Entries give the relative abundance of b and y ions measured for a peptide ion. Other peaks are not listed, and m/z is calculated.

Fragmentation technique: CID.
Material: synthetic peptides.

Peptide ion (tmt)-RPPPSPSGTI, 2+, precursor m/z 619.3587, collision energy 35
```text
(233.150 2) = y2,
(290.171 1) = y3,
(382.734 7) = b5++,
(386.271 74) = b1,
(431.261 3) = b6++,
(474.256 28) = y5,
(483.324 2) = b2,
(503.288 18) = b8++,
(553.811 55) = b9++,
(561.288 3) = y6,
(580.377 2) = b3,
(658.341 8) = y7,
(677.430 2) = b4,
(755.393 15) = y8,
(764.462 19) = b5,
(852.446 100) = y9,
(948.546 4) = b7,
(1005.568 5) = b8,
(1106.616 2) = b9
```

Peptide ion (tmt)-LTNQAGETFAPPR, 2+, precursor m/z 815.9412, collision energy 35
```text
(272.172 2) = y2,
(343.254 33) = b1,
(344.692 5) = y6++,
(369.224 36) = y3,
(440.262 13) = y4,
(444.302 17) = b2,
(473.243 1) = y9++,
(558.345 21) = b3,
(587.330 14) = y5,
(644.818 4) = y12++,
(686.403 50) = b4,
(688.378 85) = y6,
(757.441 44) = b5,
(874.442 47) = y8,
(943.505 66) = b7,
(945.479 53) = y9,
(1044.552 22) = b8,
(1073.537 21) = y10,
(1187.580 39) = y11,
(1191.621 37) = b9,
(1262.658 100) = b10,
(1288.628 89) = y12,
(1359.711 2) = b11,
(1456.763 9) = b12
```

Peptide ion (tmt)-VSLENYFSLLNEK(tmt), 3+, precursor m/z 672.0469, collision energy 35
```text
(329.239 5) = b1,
(366.726 2) = y4++,
(376.276 100) = y1,
(416.271 3) = b2,
(423.268 3) = y5++,
(505.318 29) = y2,
(529.355 3) = b3,
(540.319 11) = y7++,
(619.361 78) = y3,
(621.850 10) = y8++,
(658.397 38) = b4,
(732.445 19) = y4,
(743.393 6) = y10++,
(772.440 16) = b5,
(799.935 3) = y11++,
(843.451 8) = y12++,
(845.529 6) = y5,
(932.561 14) = y6,
(935.504 14) = b6,
(1082.572 5) = b7,
(1169.604 6) = b8,
(1282.688 5) = b9
```

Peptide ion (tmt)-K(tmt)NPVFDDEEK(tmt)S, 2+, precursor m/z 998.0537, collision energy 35
```text
(463.308 17) = y2,
(580.347 6) = b6++,
(587.428 31) = b1,
(592.350 12) = y3,
(637.861 6) = b7++,
(701.471 44) = b2,
(702.382 21) = b8++,
(704.843 7) = y10++,
(721.393 52) = y4,
(766.904 3) = b9++,
(798.524 4) = b3,
(836.420 68) = y5,
(897.592 19) = b4,
(945.532 100) = b10++,
(951.447 14) = y6,
(1044.661 13) = b5,
(1098.515 19) = y7,
(1159.688 71) = b6,
(1197.584 3) = y8,
(1274.714 51) = b7,
(1294.636 33) = y9,
(1403.757 9) = b8,
(1408.679 17) = y10,
(1532.800 9) = b9
```

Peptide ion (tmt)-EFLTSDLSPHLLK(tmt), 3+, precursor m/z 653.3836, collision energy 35
```text
(301.726 2) = y3++,
(359.213 11) = b1,
(370.255 42) = y4++,
(376.276 42) = y1,
(418.781 85) = y5++,
(489.360 100) = y2,
(506.281 10) = b2,
(518.839 56) = y7++,
(576.353 2) = y8++,
(602.444 73) = y3,
(619.365 11) = b3,
(670.393 8) = y10++,
(678.854 84) = b10++,
(720.413 5) = b4,
(726.935 5) = y11++,
(735.396 45) = b11++,
(739.503 19) = y4,
(791.938 24) = b12++,
(800.469 8) = y12++,
(807.445 3) = b5,
(836.556 26) = y5,
(922.472 97) = b6,
(923.588 66) = y6,
(1035.556 15) = b7,
(1036.672 11) = y7,
(1122.588 45) = b8,
(1219.641 2) = b9
```

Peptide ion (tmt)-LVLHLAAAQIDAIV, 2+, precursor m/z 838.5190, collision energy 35
```text
(474.316 3) = b7++,
(509.834 3) = b8++,
(573.863 18) = b9++,
(630.406 15) = b10++,
(687.919 35) = b11++,
(692.466 2) = b4,
(723.438 100) = b12++,
(729.414 1) = y7,
(779.980 33) = b13++,
(805.550 5) = b5,
(876.587 3) = b6,
(947.624 4) = b7,
(1018.661 4) = b8,
(1146.720 2) = b9
```

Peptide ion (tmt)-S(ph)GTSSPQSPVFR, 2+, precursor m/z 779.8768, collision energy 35
```text
(322.187 7) = y2,
(397.169 29) = b1,
(421.256 1) = y3,
(518.309 48) = y4,
(553.285 2) = y10++,
(555.238 4) = b3,
(605.341 30) = y5,
(642.270 7) = b4,
(729.302 6) = b5,
(733.399 18) = y6,
(826.355 4) = b6,
(830.452 100) = y7,
(917.484 49) = y8,
(954.413 11) = b7,
(1004.516 29) = y9,
(1041.445 4) = b8,
(1105.564 8) = y10,
(1162.585 68) = y11,
(1237.566 6) = b10,
(1384.635 12) = b11
```

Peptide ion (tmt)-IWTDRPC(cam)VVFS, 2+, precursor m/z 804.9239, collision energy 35
```text
(253.118 2) = y2,
(343.254 24) = b1,
(451.255 4) = y4,
(529.334 9) = b2,
(579.800 11) = b7++,
(611.286 1) = y5,
(629.334 33) = b8++,
(630.381 6) = b3,
(633.800 2) = y10++,
(678.868 100) = b9++,
(708.339 5) = y6,
(745.408 67) = b4,
(752.403 100) = b10++,
(864.440 57) = y7,
(901.509 13) = b5,
(979.467 5) = y8,
(1080.514 15) = y9,
(1158.593 1) = b7,
(1257.661 3) = b8,
(1266.594 45) = y10,
(1356.730 7) = b9
```

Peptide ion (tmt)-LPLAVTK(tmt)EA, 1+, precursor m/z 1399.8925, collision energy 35
```text
(553.391 4) = b3,
(576.355 6) = y3,
(624.428 11) = b4,
(677.403 15) = y4,
(723.497 13) = b5,
(776.472 6) = y5,
(824.544 6) = b6,
(847.509 9) = y6,
(1057.646 100) = y8,
(1181.802 31) = b7,
(1310.845 66) = b8
```

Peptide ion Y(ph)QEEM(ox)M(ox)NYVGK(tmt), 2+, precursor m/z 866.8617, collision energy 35
```text
(372.096 12) = b2,
(376.276 18) = y1,
(433.297 100) = y2,
(478.757 1) = y6++,
(501.138 5) = b3,
(532.366 55) = y3,
(552.275 3) = y7++,
(616.796 2) = y8++,
(630.181 7) = b4,
(681.318 22) = y9++,
(695.429 25) = y4,
(745.347 4) = y10++,
(777.216 9) = b5,
(809.472 33) = y5,
(924.252 5) = b6,
(956.507 18) = y6,
(1038.294 10) = b7,
(1103.543 19) = y7,
(1201.358 21) = b8,
(1232.585 15) = y8,
(1300.426 35) = b9,
(1357.448 7) = b10,
(1361.628 8) = y9
```